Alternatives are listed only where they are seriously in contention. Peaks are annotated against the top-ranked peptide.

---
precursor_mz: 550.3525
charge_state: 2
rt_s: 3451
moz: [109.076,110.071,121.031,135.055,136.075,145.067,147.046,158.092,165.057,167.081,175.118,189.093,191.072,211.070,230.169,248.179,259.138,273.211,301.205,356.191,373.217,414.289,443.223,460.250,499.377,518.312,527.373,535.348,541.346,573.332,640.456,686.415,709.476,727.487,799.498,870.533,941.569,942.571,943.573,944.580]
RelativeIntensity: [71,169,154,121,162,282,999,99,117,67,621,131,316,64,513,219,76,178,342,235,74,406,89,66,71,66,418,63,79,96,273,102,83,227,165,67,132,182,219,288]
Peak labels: 175.118: y1; 373.217: y3; 460.250: y4; 573.332: y5; 686.415: y6; 799.498: y7; 301.205: b1; 414.289: b2; 527.373: b3; 640.456: b4; 727.487: b5; 158.092: y1-NH3; 259.138: y2-NH3; 356.191: y3-NH3; 443.223: y4-NH3; 709.476: b5-H2O; 273.211: a1; 499.377: a3; 541.346: parent-H2O++; 230.169: whole tag
Likeliest peptide: (tmt)-ALILSPTR, 0.99
Modified residues: a TMT 6/10/11-plex tag on the N-terminus
Molecular formula: C47[13C]4H91N12[15N]O13
Calculated mass: 1098.6964 Da
Explained intensity: 52%
Backbone bonds with an ion: 6 of 7
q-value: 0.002
From protein: ATP-dependent RNA helicase DDX54 (Ddx54, Q8K4L0)
Protein positions: 168-175
Species: Mus musculus
Neutral mass: 1098.690 Da

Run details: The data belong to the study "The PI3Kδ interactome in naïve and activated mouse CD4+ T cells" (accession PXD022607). organism=Mus musculus. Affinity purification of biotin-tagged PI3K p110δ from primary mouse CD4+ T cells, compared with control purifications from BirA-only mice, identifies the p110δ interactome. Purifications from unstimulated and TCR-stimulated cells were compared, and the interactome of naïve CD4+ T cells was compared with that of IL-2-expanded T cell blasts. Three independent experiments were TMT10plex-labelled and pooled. Digestion was done with trypsin. Fragmentation: HCD; instrument: Q Exactive Plus.